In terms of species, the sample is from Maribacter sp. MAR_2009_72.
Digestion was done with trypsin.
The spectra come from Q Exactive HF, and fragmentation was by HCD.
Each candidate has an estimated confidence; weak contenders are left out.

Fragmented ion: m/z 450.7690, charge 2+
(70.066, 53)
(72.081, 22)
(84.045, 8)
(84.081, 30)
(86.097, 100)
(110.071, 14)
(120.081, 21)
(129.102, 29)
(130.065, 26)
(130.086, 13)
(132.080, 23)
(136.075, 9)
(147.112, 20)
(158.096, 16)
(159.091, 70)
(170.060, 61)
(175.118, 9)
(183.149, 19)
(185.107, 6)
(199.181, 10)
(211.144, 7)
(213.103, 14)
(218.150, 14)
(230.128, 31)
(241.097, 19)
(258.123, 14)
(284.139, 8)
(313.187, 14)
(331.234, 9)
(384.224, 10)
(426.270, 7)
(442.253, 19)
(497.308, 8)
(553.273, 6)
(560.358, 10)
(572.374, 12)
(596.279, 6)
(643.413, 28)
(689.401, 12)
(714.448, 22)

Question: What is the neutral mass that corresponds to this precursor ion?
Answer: Mass (neutral) 899.523 Da, computed as (m/z − 1.00728) × 2.

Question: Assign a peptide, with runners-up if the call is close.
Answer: WAAGALLAK
How sure: 99%

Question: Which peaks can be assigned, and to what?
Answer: imm. K-NH3 84.08, imm. L/I 86.10, y(1)-H2O 129.10, y(1)-NH3 130.09, y(1) 147.11, imm. W 159.09, y(2) 218.15, a(2) 230.13, b(2) 258.12, internal AGAL 313.19, y(3) 331.23, p-NH3^2 442.25, y(6) 572.37, y(7) 643.41, y(8) 714.45

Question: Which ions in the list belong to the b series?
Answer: b2.

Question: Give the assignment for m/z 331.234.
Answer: Identity of m/z 331.234: y(3) - the last 3 residues (LAK), charge 1+.